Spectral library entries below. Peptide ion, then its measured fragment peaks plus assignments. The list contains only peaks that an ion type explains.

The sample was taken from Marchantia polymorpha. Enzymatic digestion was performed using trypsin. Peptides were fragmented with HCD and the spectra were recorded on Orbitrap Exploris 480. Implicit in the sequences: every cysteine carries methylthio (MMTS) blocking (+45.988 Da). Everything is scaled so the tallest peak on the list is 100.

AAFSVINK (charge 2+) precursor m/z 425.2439
120.081 100 imm. F
129.102 18 y(1)-18
130.086 6 y(1)-17
143.081 29 b(2)
147.112 9 y(1)
159.113 5 internal SV-28
187.108 7 internal SV
207.113 9 internal FS-28
217.097 4 internal FS-18
228.134 6 internal IN
235.107 8 internal FS
243.145 4 y(2)-18
244.128 9 y(2)-17
261.155 38 y(2)
300.192 5 internal SVI
316.165 15 internal FSV-18
334.176 4 internal FSV
354.208 2 y(6)^2
357.214 4 y(3)-17
374.239 20 y(3)
473.308 12 y(4)
560.339 39 y(5)
690.385 2 y(6)-17
707.407 22 y(6)
778.443 5 y(7)
Posterior probability: 99%

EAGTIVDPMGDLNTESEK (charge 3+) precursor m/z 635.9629
129.102 20 y(1)-18
147.113 12 y(1)
173.092 14 a(2)
183.076 13 b(2)-18
201.105 18 internal PM-28
215.103 12 internal VD
229.099 12 internal PM
341.145 49 b(4)-18
359.156 14 b(4)
363.187 31 y(3)
401.148 20 internal DPMG
454.229 27 b(5)-18
553.296 16 b(6)-18
593.277 25 y(5)
610.777 21 y(11)^2
686.333 19 b(7)
690.294 14 y(6)-17
707.318 59 y(6)
820.402 23 y(7)
992.449 100 y(9)
1123.494 27 y(10)
1220.538 17 y(11)
Posterior probability: 99%

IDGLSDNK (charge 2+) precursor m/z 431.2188
129.102 52 y(1)-18
130.086 11 y(1)-17
143.118 14 internal GL-28
147.113 20 y(1)
171.113 12 internal GL
201.123 37 a(2)
229.118 36 b(2)
244.129 17 y(2)-17
258.144 9 a(3)
261.155 57 y(2)
286.138 21 b(3)
376.182 13 y(3)
463.214 44 y(4)
576.298 8 y(5)
633.319 74 y(6)
730.334 12 y(7)-18
748.346 100 y(7)
Posterior probability: 99%